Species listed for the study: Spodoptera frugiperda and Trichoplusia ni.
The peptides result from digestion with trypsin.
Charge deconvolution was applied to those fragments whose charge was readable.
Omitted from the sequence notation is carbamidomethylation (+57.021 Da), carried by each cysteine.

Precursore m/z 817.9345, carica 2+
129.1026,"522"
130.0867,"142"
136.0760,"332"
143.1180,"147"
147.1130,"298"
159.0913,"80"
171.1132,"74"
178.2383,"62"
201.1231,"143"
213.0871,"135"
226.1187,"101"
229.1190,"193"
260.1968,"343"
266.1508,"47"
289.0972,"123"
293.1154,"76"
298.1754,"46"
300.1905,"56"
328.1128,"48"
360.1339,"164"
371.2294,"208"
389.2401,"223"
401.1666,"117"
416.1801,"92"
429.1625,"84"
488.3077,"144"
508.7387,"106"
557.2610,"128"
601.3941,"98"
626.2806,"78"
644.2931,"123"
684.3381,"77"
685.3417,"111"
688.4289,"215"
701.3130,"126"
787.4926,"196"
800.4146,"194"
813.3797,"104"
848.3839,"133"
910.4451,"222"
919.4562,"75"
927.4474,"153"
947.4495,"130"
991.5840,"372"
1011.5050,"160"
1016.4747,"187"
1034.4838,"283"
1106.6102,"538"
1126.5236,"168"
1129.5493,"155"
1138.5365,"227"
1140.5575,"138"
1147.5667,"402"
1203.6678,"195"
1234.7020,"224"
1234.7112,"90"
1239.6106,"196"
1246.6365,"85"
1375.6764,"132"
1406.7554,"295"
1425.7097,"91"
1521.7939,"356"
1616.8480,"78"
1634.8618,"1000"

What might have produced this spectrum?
{"IDGDKDGFVSLVELK": 0.99}

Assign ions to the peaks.
- y1-H2O, 129.10
- y1-NH3, 130.09
- y1, 147.11
- a2, 201.12
- b2, 229.12
- y2, 260.20
- internal-VSL, 300.19
- y3-H2O, 371.23
- y3, 389.24
- b4, 401.17
- b8-NH3++, 416.18
- y4, 488.31
- b10-H2O++, 508.74
- y5, 601.39
- b6-H2O, 626.28
- b6, 644.29
- y6, 688.43
- b7, 701.31
- y7, 787.49
- b8, 848.38
- a9, 919.46
- b9, 947.45
- y9, 991.58
- b10-H2O, 1016.47
- b10, 1034.48
- y10, 1106.61
- b11-H2O, 1129.55
- b11, 1147.57
- y11, 1234.70
- b12, 1246.64
- b13, 1375.68
- y13, 1406.76
- y14, 1521.79
- p, 1634.86

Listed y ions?
y1, y2, y3, y4, y5, y6, y7, y9, y10, y11, y13 and y14.

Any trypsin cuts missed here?
1: after K5.